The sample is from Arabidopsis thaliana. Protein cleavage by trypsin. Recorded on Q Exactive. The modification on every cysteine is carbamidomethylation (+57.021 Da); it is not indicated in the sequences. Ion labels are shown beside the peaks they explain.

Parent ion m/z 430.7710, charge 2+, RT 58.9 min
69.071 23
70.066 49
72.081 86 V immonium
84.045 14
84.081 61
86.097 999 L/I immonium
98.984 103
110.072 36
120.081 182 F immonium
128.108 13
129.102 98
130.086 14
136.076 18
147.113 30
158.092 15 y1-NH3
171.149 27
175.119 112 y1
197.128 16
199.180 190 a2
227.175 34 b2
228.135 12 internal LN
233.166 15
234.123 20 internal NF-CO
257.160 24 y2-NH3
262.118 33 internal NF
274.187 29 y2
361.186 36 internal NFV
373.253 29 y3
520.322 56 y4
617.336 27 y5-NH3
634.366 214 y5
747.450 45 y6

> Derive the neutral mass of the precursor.
Take the m/z, subtract 1.00728, multiply what remains by 2, and you get 859.527 Da.

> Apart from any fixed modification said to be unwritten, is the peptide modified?
No, none to report.

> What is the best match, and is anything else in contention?
LLNFVVR, near certain

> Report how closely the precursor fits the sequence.
Using the theoretical m/z of 430.7713, one obtains an error of -0.6 ppm.

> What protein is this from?
Alpha/beta hydrolase domain-containing protein WAV2 (WAV2, Q8RXP6), residues 213 to 219; number of other genes with the same peptide: 1.

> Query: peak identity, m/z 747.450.
The peak at m/z 747.450 is assigned to y6, which represents the last 6 residues (LNFVVR), charge 1+.

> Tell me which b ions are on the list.
b2.